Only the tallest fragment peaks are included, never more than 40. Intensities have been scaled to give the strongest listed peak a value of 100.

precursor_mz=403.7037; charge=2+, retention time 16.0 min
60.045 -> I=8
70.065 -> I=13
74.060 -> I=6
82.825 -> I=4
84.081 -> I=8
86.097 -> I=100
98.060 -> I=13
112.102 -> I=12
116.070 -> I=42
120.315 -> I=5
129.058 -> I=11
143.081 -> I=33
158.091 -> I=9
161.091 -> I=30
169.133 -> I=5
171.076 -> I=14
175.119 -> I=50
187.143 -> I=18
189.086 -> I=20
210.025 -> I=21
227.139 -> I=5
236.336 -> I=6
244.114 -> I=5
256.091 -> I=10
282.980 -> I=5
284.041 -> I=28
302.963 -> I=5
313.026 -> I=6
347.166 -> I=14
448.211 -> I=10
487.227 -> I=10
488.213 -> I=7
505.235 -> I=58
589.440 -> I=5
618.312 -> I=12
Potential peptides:
#1 STIGTGDR (prob. 0.99)
Modifications: none
Formula: C31H55N11O14
Theoretical neutral mass: 805.3930 Da
Protein match: Peptide chain release factor 1 (prfA, Q04KR4)
Protein's organism: Streptococcus pneumoniae
Measured neutral mass: 805.393 Da
Peak assignments:
60.045  a1
74.060  imm T
86.097  imm L/I
158.091  y1-NH3
161.091  a2
171.076  b2-H2O
175.119  y1
189.086  b2
244.114  y5-H2O^2
347.166  y3
448.211  y4
487.227  y5-H2O
488.213  y5-NH3
505.235  y5
618.312  y6

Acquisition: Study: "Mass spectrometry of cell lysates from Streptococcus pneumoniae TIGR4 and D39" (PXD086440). The study covers Streptococcus pneumoniae TIGR4 and Streptococcus pneumoniae D39. Filtered lysates separated on Superdex 75 SEC; fractions 4-5 concentrated (10 kDa cutoff), run on 12% SDS-PAGE, Coomassie-stained bands excised and trypsin-digested; LC-MS/MS on Q Exactive HF. Sample conditions: strain: D39; genotype: wild type; material: cell lysate; extract: size-exclusion fractions 4-5, >10 kDa, SDS-PAGE band. Proteolysis was carried out with trypsin. Measured on Q Exactive HF.